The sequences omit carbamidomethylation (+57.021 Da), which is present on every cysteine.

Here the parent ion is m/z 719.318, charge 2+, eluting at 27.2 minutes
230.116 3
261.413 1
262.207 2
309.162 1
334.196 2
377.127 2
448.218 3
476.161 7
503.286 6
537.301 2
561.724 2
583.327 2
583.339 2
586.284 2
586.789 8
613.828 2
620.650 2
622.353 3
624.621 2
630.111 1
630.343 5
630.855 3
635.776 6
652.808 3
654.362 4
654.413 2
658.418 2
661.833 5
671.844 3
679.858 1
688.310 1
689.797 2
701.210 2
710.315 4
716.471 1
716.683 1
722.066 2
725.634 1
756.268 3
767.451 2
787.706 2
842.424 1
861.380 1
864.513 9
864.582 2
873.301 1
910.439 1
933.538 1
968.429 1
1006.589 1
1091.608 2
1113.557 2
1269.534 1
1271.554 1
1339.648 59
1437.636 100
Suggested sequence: APS(ph)AS(ph)PLALHASR
Assignment confidence: 0.90
Chemical formula: C55H94N18O23P2
Matched intensity: 10%
Cleavages seen: 5 of 12
From protein: MICAL-like protein 1 (MICALL1, Q8N3F8)
Position in protein: 482-494
Organism: Homo sapiens
Measured neutral mass: 1436.621 Da
Explained peaks: 476.161: b5-98 | 583.327: y5 | 586.284: y11-98^2 | 654.362: y6 | 710.315: parent-18^2 | 767.451: y7 | 864.513: y8 | 933.538: y9-98 | 1269.534: y11

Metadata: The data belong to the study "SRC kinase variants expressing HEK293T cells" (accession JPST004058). The sample under study is from Homo sapiens. Sample details: strain: HEK293T; material: cell lysate; extract: TiO2 phosphopeptide enrichment. Enzyme: trypsin.